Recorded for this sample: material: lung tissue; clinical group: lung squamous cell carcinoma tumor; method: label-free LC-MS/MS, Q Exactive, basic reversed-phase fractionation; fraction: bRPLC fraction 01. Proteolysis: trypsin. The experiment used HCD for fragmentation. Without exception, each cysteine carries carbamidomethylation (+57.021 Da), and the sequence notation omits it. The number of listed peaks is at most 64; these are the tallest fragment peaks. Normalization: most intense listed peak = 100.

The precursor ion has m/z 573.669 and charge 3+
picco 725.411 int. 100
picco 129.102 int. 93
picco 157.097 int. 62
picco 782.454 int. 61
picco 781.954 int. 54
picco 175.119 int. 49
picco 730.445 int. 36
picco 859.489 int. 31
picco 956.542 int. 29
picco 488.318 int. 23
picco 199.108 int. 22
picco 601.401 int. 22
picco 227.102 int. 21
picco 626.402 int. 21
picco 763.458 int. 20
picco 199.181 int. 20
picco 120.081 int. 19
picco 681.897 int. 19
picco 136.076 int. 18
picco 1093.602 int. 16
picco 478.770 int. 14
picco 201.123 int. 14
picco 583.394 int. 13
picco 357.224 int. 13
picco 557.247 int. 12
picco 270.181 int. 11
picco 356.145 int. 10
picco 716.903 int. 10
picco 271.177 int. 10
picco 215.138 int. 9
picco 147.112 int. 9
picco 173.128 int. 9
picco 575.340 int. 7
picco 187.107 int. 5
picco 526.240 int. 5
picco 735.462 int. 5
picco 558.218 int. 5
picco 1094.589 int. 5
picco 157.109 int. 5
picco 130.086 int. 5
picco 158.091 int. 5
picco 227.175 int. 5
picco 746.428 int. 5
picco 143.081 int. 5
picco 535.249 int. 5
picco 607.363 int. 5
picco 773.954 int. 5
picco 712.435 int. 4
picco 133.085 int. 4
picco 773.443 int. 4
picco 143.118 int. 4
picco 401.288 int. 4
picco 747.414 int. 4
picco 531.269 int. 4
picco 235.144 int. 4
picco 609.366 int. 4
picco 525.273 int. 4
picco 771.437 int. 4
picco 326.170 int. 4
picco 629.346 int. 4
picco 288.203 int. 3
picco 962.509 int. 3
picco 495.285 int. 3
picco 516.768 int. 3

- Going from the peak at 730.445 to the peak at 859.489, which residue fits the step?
  Here the gap is 129.044, a match for glutamate (E) with its residue mass of 129.043.

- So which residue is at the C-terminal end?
  R (arginine).

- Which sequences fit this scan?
  1. (carb)-LLSIRHPEELSLLR [99%]

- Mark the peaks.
  y(12)(2+) (725.411), a(1) (129.102), b(1) (157.097), y(13)(2+)+i (782.454), y(13)(2+) (781.954), y(1) (175.119), y(6) (730.445), y(7) (859.489), y(8) (956.542), y(4) (488.318), PE-CO internal (199.108), y(5) (601.401), PE internal (227.102), b(5) (626.402), b(6) (763.458), LL-CO internal (199.181), y(11)(2+) (681.897), y(9) (1093.602), y(8)(2+) (478.770), LS internal (201.123), y(5)-H2O (583.394), SIR internal (357.224), b(2) (270.181), PEE internal (356.145), y(12)-NH3(2+) (716.903), y(2)-NH3 (271.177), LS-CO internal (173.128), a(6) (735.462), y(1)-H2O (157.109), y(1)-NH3 (158.091), LL internal (227.175), b(6)-NH3 (746.428), y(6)-H2O (712.435), y(13)-NH3(2+) (773.443), y(3) (401.288), b(5)-NH3 (609.366), y(2) (288.203), b(8)(2+) (495.285)